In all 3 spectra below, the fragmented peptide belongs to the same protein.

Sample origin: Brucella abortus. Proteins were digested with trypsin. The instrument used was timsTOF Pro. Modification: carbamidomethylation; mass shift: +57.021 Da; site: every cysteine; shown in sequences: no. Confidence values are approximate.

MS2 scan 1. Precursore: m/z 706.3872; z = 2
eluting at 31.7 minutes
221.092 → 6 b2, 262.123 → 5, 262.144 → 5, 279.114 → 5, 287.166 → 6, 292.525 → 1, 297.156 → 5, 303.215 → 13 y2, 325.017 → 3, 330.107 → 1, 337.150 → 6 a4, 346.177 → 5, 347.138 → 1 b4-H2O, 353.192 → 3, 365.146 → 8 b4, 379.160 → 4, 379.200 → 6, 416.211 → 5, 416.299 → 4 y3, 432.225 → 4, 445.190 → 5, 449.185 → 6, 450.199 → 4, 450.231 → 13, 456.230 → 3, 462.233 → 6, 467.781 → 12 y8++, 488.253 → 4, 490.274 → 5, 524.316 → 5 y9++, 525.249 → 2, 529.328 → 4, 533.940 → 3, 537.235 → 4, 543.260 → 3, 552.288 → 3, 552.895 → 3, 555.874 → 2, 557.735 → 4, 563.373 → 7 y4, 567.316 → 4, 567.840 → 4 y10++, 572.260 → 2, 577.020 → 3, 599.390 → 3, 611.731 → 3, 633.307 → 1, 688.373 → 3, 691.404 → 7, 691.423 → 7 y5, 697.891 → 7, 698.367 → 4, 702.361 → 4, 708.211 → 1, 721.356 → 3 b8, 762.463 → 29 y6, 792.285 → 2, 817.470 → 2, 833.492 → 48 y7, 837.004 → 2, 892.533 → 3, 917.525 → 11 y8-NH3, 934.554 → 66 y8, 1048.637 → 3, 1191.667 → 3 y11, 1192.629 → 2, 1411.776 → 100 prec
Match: YGGSITAAQFLKR - firm

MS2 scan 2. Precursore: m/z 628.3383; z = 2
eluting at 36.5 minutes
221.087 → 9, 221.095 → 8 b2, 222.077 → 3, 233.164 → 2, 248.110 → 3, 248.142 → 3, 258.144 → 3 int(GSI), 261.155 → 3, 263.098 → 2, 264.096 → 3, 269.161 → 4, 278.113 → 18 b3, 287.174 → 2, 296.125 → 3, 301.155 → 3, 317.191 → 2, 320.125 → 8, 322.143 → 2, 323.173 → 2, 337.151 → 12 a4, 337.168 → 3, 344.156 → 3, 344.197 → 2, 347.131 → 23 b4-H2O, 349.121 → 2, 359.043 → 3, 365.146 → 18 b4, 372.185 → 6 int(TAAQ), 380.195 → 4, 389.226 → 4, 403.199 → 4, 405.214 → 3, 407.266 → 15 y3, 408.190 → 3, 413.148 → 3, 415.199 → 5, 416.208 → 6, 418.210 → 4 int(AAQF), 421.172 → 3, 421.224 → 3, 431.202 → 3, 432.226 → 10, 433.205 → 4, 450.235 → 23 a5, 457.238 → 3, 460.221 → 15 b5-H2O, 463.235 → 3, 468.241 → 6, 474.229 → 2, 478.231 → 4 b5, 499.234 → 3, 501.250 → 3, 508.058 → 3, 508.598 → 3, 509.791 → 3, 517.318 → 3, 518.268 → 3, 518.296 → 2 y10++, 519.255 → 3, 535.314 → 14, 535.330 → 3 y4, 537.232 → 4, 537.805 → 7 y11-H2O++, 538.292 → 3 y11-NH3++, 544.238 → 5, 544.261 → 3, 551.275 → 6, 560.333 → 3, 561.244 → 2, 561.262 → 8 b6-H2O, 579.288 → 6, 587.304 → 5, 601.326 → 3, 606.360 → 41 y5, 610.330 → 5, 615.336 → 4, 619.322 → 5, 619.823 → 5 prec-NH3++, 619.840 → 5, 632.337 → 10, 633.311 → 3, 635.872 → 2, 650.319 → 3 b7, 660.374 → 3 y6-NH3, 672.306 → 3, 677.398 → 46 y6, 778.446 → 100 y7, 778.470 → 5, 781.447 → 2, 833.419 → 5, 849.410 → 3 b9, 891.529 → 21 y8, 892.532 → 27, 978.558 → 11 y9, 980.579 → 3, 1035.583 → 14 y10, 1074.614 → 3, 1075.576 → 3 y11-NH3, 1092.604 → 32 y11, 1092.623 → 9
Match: YGGSITAAQFLK - firm

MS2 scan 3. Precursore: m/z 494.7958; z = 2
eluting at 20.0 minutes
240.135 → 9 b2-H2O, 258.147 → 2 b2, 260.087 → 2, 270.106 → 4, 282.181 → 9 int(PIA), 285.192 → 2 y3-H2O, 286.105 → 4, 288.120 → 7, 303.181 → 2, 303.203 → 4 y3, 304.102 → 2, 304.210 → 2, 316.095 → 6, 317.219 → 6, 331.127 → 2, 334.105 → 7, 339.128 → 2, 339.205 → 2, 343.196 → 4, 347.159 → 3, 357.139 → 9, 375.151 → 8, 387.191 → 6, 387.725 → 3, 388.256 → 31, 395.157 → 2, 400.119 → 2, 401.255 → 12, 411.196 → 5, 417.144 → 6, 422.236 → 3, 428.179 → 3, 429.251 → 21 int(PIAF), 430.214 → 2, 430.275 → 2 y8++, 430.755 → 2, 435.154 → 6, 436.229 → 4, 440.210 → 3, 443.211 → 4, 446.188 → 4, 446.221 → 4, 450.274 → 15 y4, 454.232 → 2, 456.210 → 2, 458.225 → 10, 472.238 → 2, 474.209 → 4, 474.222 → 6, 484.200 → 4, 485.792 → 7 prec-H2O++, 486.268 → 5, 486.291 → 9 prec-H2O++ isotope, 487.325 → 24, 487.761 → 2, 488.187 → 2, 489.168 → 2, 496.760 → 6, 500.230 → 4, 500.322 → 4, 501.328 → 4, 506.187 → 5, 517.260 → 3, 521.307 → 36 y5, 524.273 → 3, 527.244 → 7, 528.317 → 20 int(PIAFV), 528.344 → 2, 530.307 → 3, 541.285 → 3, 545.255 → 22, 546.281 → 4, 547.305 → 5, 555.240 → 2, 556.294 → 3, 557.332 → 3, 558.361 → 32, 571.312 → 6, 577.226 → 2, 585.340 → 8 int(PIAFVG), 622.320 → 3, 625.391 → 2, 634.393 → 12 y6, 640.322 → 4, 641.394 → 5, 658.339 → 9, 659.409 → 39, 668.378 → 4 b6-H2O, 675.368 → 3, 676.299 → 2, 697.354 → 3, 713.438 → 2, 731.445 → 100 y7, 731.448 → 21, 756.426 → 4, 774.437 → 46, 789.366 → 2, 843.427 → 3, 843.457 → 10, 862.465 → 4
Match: EKPIAFVGK - firm

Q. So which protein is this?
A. Probable cytosol aminopeptidase (pepA, Q57E51).

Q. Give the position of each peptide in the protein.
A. EKPIAFVGK (255-263), YGGSITAAQFLK (438-449), YGGSITAAQFLKR (438-450).

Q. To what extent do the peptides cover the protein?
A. Of 497 residues, they cover 22 (4%).